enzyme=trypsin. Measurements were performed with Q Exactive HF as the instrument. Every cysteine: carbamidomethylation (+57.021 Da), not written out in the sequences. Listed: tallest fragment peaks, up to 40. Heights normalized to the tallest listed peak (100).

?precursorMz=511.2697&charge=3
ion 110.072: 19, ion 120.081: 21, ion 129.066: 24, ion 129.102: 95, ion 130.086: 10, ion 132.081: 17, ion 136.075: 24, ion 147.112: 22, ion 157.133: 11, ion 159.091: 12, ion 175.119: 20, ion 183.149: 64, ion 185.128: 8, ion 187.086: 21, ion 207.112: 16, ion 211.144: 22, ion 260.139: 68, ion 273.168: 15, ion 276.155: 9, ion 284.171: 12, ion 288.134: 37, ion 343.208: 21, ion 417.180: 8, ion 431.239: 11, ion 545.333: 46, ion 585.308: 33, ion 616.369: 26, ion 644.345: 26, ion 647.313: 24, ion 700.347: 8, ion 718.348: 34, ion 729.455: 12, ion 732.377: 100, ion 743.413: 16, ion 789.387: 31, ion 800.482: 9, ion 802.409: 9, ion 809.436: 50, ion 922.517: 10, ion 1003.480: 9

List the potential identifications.
1. VKIGMDVAASEFHK, 0.99

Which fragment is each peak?
imm. H (110.072); imm. F (120.081); y1-H2O (129.102); y1-NH3 (130.086); y1 (147.112); b2-NH3 (211.144); y2 (284.171); int IGMD (417.180); y3 (431.239); b6 (644.345); y5 (647.313); y6-H2O (700.347); y6 (718.348); b7 (743.413); y7 (789.387); y9 (1003.480)

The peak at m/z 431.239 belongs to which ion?
The ion y3 gives the peak at m/z 431.239; it corresponds to the last 3 residues (FHK), charge 1+.

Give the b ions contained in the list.
b6 and b7.